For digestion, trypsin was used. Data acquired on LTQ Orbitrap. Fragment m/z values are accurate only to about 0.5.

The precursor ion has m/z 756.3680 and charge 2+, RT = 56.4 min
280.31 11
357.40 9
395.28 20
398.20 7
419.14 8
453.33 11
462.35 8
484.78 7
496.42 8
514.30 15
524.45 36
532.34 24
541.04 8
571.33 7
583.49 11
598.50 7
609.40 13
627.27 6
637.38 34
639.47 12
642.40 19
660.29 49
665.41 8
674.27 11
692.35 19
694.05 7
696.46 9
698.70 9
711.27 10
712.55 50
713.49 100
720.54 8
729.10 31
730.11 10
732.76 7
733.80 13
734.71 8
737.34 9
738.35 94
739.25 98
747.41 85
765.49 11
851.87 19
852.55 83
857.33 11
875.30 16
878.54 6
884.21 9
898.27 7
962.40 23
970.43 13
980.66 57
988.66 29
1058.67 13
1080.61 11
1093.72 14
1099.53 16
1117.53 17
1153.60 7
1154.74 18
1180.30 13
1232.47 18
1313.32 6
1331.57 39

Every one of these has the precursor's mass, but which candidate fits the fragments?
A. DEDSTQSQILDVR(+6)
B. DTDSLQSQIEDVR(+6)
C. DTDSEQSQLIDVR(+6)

B, namely DTDSLQSQIEDVR(+6). The counts of b and y ions that match are 7 for A, 19 for B and 9 for C.

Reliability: 0.99
Interpreted peaks: y2 at 280.31; y3 at 395.28; b4 at 419.14; b5-H2O at 514.30; y4 at 524.45; b5 at 532.34; y5 at 637.38; b6-H2O at 642.40; b6 at 660.29; y6 at 765.49; y7 at 852.55; b8-H2O at 857.33; b8 at 875.30; b9-H2O at 970.43; y8 at 980.66; b9 at 988.66; y9 at 1093.72; b10-H2O at 1099.53; b10 at 1117.53; b11 at 1232.47; b12 at 1331.57